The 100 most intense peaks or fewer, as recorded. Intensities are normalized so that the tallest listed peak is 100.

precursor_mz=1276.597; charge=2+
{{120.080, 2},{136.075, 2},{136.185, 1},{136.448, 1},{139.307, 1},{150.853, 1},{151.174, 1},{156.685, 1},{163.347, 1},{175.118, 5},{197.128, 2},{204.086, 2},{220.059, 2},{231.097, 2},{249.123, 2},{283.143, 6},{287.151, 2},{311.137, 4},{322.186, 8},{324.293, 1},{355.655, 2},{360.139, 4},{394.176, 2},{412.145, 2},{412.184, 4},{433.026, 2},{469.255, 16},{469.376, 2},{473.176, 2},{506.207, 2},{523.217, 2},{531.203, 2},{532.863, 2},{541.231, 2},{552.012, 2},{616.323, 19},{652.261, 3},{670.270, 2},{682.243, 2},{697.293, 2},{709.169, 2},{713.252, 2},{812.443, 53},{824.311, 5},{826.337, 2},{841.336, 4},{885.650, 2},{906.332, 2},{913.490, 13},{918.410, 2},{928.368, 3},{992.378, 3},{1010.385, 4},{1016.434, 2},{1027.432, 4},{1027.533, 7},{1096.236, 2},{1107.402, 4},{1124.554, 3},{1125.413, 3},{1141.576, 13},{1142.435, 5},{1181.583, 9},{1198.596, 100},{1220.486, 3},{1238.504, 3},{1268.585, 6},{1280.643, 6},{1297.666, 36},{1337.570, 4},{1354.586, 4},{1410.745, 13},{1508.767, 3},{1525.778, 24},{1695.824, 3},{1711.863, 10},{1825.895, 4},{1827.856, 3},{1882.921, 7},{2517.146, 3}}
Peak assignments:
ion	m/z
immonium F	120.080
immonium Y	136.075
y1	175.118
internal PV	197.128
internal TE	231.097
a2	283.143
b2	311.137
y2	322.186
internal TEE	360.139
b3-18	394.176
b3	412.184
y3	469.255
internal GNWD	473.176
b4-18	523.217
b4	541.231
y4	616.323
b5-18	652.261
b5	670.270
y6	812.443
b7-17	824.311
b7	841.336
y7	913.490
b8-17	1010.385
y8	1027.533
y9-17	1124.554
b9-17	1125.413
y9	1141.576
b9	1142.435
y10	1198.596
b10-17	1238.504
y11-17	1280.643
y11	1297.666
b11-17	1337.570
b11	1354.586
y12	1410.745
y13	1525.778
y14	1711.863
y15	1825.895
y16	1882.921
Assignment: FYTEEGNWDLVGNNTPVFFFR
How sure: 0.99
Modified residues: none
Calculated monoisotopic mass: 2551.1808 Da
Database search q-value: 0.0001
Observed mass: 2551.179 Da
Order not fixed by the main ion series: F1-Y2, P16-V17

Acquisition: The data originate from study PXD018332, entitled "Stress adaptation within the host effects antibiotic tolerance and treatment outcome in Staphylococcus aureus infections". This one is from Staphylococcus aureus. Insoluble protein fraction digested with trypsin by microwave-assisted digestion (60°C, 30 min), dried, dissolved in 0.1% formic acid; nanoAcquity UPLC coupled to Q Exactive, HCD fragmentation. Protease used: trypsin. Data were collected on Q Exactive.